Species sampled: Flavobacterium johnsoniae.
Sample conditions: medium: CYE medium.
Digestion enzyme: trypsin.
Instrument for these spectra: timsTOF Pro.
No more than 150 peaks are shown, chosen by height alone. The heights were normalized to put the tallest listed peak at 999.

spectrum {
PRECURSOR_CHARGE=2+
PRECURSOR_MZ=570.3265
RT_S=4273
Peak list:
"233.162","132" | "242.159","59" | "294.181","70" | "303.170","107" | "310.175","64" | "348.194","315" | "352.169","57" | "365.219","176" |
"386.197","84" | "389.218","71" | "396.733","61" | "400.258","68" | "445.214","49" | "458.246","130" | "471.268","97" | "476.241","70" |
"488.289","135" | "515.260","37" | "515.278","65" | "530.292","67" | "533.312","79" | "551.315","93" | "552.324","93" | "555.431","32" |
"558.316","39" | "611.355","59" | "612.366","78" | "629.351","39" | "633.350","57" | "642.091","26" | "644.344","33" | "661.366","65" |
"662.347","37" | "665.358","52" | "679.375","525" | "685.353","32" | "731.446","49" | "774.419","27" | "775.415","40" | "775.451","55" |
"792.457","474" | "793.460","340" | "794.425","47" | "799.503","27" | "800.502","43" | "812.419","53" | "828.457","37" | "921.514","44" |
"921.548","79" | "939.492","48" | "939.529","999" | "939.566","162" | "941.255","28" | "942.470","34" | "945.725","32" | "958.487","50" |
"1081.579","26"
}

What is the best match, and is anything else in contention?
1. TVFLQSVAFK [secure]

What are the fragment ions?
y2 (294.181); b3 (348.194); y3 (365.219); internal-FLQ (389.218); y7 2+ (396.733); internal-VFLQ (488.289); y5-H2O (533.312); y5 (551.315); y6-H2O (661.366); y6-NH3 (662.347); y6 (679.375); y7 (792.457); y7 iso1 (793.460); b8-H2O (828.457); y8-H2O (921.514); y8 (939.529)

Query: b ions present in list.
b3.

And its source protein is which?
Metallophosphoesterase (BKM63_00680, A0A1J7CVX2), residues 486 to 495; it is shared, with other genes numbering 1.

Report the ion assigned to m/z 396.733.
The peak at m/z 396.733 comes from y7 2+, that is, the last 7 residues (LQSVAFK), charge 2+.